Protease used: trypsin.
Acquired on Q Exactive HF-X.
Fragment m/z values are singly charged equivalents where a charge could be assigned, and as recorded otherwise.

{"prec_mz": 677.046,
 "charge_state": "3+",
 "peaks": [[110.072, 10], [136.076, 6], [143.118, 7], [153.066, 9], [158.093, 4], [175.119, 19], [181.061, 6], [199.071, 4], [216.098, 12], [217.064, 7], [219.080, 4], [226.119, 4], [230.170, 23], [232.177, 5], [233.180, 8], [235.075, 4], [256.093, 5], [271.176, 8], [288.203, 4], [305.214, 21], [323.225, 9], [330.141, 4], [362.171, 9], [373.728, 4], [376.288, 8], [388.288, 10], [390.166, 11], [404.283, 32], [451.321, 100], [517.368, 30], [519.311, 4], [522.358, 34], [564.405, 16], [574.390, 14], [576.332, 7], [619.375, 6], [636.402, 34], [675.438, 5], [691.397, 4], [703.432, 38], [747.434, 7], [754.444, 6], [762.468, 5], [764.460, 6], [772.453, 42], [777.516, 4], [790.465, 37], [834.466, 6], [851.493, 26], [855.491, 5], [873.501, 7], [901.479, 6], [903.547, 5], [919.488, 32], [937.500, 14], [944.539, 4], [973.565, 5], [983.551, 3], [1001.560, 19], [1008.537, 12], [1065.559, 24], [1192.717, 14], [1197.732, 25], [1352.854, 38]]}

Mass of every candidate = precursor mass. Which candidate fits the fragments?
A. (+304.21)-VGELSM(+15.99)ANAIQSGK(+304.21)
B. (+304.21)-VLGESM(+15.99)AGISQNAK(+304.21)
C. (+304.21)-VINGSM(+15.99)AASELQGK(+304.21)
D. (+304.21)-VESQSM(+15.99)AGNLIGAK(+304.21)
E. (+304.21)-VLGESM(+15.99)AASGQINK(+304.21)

Option: B; peptide: (+304.21)-VLGESM(+15.99)AGISQNAK(+304.21). Looking at matched b and y ions, we get 6 for A, 13 for B, 4 for C, 3 for D and 8 for E.

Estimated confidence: 99%
Fragment matches: [(216.098, "int SQ"), (217.064, "int SM(+15.99)-H2O"), (219.080, "int M(+15.99)A"), (235.075, "int SM(+15.99)"), (305.214, "intact tag"), (330.141, "int SQN"), (376.288, "a1"), (404.283, "b1"), (451.321, "y1"), (517.368, "b2"), (522.358, "y2"), (574.390, "b3"), (619.375, "y3-NH3"), (636.402, "y3"), (675.438, "a4"), (703.432, "b4"), (747.434, "y4-NH3"), (762.468, "a5"), (764.460, "y4"), (772.453, "b5-H2O"), (790.465, "b5"), (834.466, "y5-NH3"), (851.493, "y5"), (873.501, "b6-CH4SO"), (919.488, "b6-H2O"), (937.500, "b6"), (944.539, "b7-CH4SO"), (1001.560, "b8-CH4SO"), (1008.537, "b7"), (1065.559, "b8")]